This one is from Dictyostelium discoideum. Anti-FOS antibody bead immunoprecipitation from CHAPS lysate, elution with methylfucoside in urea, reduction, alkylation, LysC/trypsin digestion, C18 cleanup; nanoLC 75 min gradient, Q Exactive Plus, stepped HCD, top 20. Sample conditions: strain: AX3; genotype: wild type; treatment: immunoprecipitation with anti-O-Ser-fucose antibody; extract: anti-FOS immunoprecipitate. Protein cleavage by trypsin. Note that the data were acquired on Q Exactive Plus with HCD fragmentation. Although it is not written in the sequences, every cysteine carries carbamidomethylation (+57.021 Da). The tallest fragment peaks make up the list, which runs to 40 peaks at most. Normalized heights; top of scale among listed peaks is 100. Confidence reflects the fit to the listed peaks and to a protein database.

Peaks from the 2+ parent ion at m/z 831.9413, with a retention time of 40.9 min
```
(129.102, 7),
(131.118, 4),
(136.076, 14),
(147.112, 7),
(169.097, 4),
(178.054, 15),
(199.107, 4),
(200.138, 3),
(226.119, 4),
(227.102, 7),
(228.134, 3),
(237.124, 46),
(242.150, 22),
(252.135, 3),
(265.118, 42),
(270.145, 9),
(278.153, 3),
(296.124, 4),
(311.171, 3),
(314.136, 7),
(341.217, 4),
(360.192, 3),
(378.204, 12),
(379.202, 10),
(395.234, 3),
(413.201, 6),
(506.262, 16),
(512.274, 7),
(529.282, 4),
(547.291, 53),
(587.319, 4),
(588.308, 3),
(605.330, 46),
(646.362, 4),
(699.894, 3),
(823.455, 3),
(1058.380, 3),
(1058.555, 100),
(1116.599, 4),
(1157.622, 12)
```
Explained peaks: 147.112 is y1, 278.153 is y2, 379.202 is y3, 547.291 is y5, 646.362 is y6, 1058.555 is y10, 1157.622 is y11, 699.894 is y13²⁺, 265.118 is b2, 378.204 is b3, 506.262 is b4, 605.330 is b5, 1116.599 is b10, 129.102 is y1-H2O, 529.282 is y5-H2O, 360.192 is b3-H2O, 587.319 is b5-H2O, 588.308 is b5-NH3, 237.124 is a2, 169.097 is PA internal, 199.107 is PE-CO internal, 200.138 is QV-CO internal, 227.102 is PE internal, 228.134 is QV internal, 242.150 is LQ internal, 252.135 is PAT-H2O internal, 270.145 is PAT internal, 296.124 is PES-H2O internal, 314.136 is PES internal, 341.217 is LQV internal, 413.201 is VPES internal, 512.274 is PESVV internal, 136.076 is imm Y
Possible sequences:
- TYLQVPESVVPATMK: very strong
Molecular formula: C75H123N17O23S
Theoretical neutral mass: 1661.8698 Da
Share of listed intensity explained: 94%
Bond coverage: 9 of 14
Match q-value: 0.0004
Source protein: Small ribosomal subunit protein eS10 (rps10, O77082)
Protein positions: 80-94
Protein's organism: Dictyostelium discoideum
Precursor neutral mass: 1661.868 Da
Stretches of unproven order: T1-Y2, P6-V9, P11-A12